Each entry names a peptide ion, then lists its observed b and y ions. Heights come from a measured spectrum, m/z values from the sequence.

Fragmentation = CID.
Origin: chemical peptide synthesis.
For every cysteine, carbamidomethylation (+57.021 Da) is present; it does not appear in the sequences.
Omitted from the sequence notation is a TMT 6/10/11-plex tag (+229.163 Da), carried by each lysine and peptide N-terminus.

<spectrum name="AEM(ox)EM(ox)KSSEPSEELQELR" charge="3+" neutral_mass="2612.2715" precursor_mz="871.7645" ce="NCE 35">
<mass_to_charge>288.203 658.388 757.368 913.931 978.453 1100.558 1163.545 1229.601</mass_to_charge>
<relInt>20 20 60 20 20 100 60 40</relInt>
<assignment>"y2" "y5" "b9++" "b12++" "b13++" "y9" "b16++" "y10"</assignment>
</spectrum>

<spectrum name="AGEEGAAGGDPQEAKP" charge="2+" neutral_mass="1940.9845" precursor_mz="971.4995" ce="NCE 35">
<mass_to_charge>473.328 487.271 544.366 616.314 673.335 744.373 801.467 815.410 872.431 898.520 913.968 929.453 1013.547 1044.479 1070.568 1127.589 1198.627 1269.591 1326.685 1398.633 1455.728 1469.671</mass_to_charge>
<relInt>4 5 5 8 6 9 3 9 4 71 99 3 2 100 2 5 3 3 4 6 1 4</relInt>
<assignment>"y2" "b3" "y3" "b4" "b5" "b6" "y5" "b7" "b8" "y6" "b15++" "b9" "y7" "b10" "y8" "y9" "y10" "b12" "y12" "b13" "y13" "b14"</assignment>
</spectrum>

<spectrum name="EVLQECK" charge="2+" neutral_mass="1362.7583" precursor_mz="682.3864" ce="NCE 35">
<mass_to_charge>359.213 376.276 453.749 458.281 503.284 536.306 571.365 665.349 699.424 793.408 828.466 906.492 988.497 1005.560</mass_to_charge>
<relInt>81 35 1 85 3 86 85 70 37 74 59 100 21 85</relInt>
<assignment>"b1" "y1" "y5++" "b2" "y6++" "y2" "b3" "y3" "b4" "y4" "b5" "y5" "b6" "y6"</assignment>
</spectrum>

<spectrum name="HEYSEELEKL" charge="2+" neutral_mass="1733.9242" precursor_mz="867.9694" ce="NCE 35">
<mass_to_charge>367.229 489.360 495.289 496.272 502.730 538.805 559.272 618.402 623.793 659.335 684.858 731.486 746.367 802.422 860.529 875.410 989.572 1004.452 1076.604 1117.536 1239.667 1246.579 1368.710</mass_to_charge>
<relInt>21 32 2 27 2 3 1 16 4 19 7 24 12 100 11 10 12 25 29 15 49 31 29</relInt>
<assignment>"b1" "y2" "y6++" "b2" "b6++" "y7++" "b7++" "y3" "b8++" "b3" "y9++" "y4" "b4" "b9++" "y5" "b5" "y6" "b6" "y7" "b7" "y8" "b8" "y9"</assignment>
</spectrum>